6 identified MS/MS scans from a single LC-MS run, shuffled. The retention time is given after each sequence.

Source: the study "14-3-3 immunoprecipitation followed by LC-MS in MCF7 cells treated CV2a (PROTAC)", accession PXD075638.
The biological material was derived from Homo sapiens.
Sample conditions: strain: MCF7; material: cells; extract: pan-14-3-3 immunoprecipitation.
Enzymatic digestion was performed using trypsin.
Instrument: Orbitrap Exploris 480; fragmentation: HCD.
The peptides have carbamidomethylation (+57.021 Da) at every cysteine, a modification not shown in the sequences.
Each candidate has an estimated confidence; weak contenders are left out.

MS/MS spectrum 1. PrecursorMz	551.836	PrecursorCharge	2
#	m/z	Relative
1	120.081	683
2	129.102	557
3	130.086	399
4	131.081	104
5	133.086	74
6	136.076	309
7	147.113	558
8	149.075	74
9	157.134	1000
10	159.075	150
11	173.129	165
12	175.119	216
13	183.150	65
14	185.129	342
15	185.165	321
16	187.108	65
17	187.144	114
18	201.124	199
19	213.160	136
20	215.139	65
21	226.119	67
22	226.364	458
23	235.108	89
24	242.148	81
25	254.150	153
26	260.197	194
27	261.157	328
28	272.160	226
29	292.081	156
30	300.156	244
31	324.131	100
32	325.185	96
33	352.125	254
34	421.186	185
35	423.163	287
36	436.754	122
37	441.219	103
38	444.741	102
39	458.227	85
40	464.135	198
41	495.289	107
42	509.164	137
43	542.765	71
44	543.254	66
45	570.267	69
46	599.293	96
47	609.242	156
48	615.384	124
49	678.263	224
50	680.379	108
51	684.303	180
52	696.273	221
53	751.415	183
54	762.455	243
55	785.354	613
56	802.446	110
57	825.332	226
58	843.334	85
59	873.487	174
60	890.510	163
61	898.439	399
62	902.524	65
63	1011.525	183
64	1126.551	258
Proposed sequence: VLQFGNIALK (99%)
Fragment annotation: immonium F at 120.08; y1 at 147.11; y1-H2O at 129.10; y1-NH3 at 130.09; a2 at 185.17; y7 at 762.46; y2 at 260.20; y8-NH3 at 873.49; y8 at 890.51; b2 at 213.16; y6 at 615.38
Retention time: 58.7 min

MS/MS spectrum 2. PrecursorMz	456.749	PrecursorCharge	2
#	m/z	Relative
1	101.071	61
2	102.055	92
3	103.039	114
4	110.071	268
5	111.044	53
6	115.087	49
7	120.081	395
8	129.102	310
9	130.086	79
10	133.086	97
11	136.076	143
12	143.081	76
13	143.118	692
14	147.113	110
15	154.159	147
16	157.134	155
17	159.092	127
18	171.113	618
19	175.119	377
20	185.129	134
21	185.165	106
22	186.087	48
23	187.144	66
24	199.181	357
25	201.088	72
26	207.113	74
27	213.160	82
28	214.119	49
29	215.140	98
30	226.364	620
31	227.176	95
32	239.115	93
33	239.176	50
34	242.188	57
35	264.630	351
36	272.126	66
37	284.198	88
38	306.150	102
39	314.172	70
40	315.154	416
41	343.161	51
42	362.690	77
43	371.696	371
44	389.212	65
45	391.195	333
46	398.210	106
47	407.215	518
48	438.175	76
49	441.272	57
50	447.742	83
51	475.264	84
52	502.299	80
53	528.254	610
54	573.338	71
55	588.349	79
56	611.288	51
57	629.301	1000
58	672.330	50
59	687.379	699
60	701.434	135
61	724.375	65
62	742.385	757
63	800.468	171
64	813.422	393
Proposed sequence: VALTHSER (99%)
Fragment annotation: y5 at 629.30; y6 at 742.39; a2 at 143.12; b2 at 171.11; y4 at 528.25; y7^2 at 407.22; y5^2 at 315.15; y7 at 813.42; y1 at 175.12; y6^2 at 371.70; y4^2 at 264.63; y3 at 391.20; immonium H at 110.07; internal AL-CO at 157.13; internal AL at 185.13; y7-H2O^2 at 398.21; y5-H2O^2 at 306.15; internal LT at 215.14; internal TH at 239.12; immonium E at 102.06; b3 at 284.20; precursor-H2O^2 at 447.74; y6-H2O^2 at 362.69; internal LT-CO at 187.14; y6-H2O at 724.38; y5-H2O at 611.29
Retention time: 37.0 min

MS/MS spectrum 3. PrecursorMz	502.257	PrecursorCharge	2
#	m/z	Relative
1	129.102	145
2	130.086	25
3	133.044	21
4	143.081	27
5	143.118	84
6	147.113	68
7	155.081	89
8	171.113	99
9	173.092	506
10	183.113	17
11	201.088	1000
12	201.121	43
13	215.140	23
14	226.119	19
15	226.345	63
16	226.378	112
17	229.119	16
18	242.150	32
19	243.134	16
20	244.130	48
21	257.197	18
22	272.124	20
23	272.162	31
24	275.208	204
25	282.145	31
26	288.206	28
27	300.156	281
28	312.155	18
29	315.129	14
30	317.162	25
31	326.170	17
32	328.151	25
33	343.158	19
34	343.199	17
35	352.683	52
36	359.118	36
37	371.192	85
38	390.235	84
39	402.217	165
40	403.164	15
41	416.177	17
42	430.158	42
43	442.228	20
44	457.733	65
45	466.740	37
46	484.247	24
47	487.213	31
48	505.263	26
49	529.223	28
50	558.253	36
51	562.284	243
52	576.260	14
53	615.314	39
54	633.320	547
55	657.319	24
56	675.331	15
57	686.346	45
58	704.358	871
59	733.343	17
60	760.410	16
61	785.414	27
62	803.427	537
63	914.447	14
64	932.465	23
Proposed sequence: AEVAAGDDKK (99%)
Fragment annotation: b2 at 201.09; y7 at 704.36; y6 at 633.32; y8 at 803.43; a2 at 173.09; b3 at 300.16; y5 at 562.28; y2 at 275.21; y8^2 at 402.22; y1-H2O at 129.10; internal VA at 171.11; b4 at 371.19; y3 at 390.24; internal VA-CO at 143.12; y1 at 147.11; y9-H2O^2 at 457.73; y7^2 at 352.68; internal DK at 244.13; y7-H2O at 686.35; y6-H2O at 615.31; y9^2 at 466.74; internal AGDD at 359.12; internal VAA at 242.15; b3-H2O at 282.15; a3 at 272.16; y8-H2O at 785.41; internal AA at 143.08; y4 at 505.26; y1-NH3 at 130.09; y6^2 at 317.16; y9 at 932.47; b5 at 442.23; y2-H2O at 257.20; internal GDDK at 416.18; a4 at 343.20; internal EV at 229.12; internal AAGD at 315.13
Retention time: 18.7 min

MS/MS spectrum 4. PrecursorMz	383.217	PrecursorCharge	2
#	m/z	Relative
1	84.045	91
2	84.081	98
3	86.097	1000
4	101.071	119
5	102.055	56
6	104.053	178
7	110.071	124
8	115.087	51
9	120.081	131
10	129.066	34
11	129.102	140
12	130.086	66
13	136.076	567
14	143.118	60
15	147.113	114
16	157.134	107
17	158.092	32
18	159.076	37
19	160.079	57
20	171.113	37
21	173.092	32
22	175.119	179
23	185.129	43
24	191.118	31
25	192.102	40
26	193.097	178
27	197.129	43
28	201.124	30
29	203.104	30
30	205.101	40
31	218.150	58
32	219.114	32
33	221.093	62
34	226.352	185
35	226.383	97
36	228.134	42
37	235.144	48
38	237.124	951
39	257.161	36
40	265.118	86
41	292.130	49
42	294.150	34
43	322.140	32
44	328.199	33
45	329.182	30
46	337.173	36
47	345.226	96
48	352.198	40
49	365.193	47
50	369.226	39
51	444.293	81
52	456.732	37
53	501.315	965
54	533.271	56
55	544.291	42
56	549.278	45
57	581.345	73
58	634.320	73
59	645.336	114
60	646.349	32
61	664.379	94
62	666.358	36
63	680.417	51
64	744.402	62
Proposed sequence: TYGVAVR (98%)
Fragment annotation: y5 at 501.32; a2 at 237.12; immonium Y at 136.08; y1 at 175.12; internal YG-CO at 193.10; y3 at 345.23; y6 at 664.38; b2 at 265.12; y4 at 444.29; internal YG at 221.09; internal VA-CO at 143.12; internal GVA at 228.13; internal VA at 171.11; y2-NH3 at 257.16; y3-NH3 at 328.20; y1-NH3 at 158.09; b3 at 322.14
Retention time: 21.6 min

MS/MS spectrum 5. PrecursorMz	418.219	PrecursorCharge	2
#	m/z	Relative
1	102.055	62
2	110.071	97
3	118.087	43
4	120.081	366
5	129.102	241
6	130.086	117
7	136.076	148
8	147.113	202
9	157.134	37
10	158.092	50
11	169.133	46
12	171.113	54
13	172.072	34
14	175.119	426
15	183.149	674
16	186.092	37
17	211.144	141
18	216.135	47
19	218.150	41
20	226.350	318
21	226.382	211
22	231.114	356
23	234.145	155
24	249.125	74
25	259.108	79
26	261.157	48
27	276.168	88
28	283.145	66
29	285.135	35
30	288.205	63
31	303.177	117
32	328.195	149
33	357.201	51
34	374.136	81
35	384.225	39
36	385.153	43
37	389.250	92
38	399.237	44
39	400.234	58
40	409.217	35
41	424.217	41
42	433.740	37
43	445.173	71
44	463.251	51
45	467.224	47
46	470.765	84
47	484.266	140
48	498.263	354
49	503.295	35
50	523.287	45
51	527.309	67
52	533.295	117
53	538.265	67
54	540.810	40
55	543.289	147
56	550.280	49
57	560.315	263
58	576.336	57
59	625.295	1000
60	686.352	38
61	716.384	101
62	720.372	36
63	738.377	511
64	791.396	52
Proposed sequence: PLSAYER (98%)
Fragment annotation: y5 at 625.30; a2 at 183.15; y6 at 738.38; y1 at 175.12; immonium Y at 136.08; b2 at 211.14; y4 at 538.27; immonium E at 102.06; y1-NH3 at 158.09; y3 at 467.22; y6-H2O at 720.37; precursor-H2O^2 at 409.22
Retention time: 26.3 min

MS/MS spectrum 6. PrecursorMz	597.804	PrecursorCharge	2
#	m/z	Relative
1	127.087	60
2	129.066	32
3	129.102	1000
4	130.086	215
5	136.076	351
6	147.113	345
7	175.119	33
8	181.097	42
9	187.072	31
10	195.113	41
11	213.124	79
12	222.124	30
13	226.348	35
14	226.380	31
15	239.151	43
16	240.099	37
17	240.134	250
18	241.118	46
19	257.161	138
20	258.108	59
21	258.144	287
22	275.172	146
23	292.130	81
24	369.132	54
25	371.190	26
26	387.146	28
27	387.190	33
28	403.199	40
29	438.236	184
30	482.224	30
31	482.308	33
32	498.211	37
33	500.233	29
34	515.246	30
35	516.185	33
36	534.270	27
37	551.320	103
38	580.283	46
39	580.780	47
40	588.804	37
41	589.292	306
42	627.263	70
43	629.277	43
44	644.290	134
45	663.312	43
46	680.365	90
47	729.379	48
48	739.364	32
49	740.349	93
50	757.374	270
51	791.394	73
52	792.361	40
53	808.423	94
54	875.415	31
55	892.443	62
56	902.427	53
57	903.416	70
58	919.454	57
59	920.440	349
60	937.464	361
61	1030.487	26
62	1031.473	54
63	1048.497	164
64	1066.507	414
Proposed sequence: KEEQELYQK (99%)
Fragment annotation: y1-H2O at 129.10; y8 at 1066.51; y7 at 937.46; immonium Y at 136.08; b7 at 920.44; y1 at 147.11; precursor-NH3^2 at 589.29; b2 at 258.14; b6 at 757.37; b2-H2O at 240.13; y1-NH3 at 130.09; y3 at 438.24; b8 at 1048.50; y2 at 275.17; y2-H2O at 257.16; b5 at 644.29; y4 at 551.32; y6 at 808.42; b6-NH3 at 740.35; y5 at 680.37; internal YQ at 292.13; y6-NH3 at 791.39; b7-NH3 at 903.42; b5-NH3 at 627.26; a7 at 892.44; internal EQ at 258.11; y7-H2O at 919.45; b8-NH3 at 1031.47; b7-H2O at 902.43; a6 at 729.38; b2-NH3 at 241.12; internal EQ-H2O at 240.10; precursor-H2O^2 at 588.80; b3 at 387.19; b6-H2O at 739.36; b4 at 515.25; internal EQEL at 500.23; internal QEL at 371.19; b8-H2O at 1030.49
Retention time: 24.5 min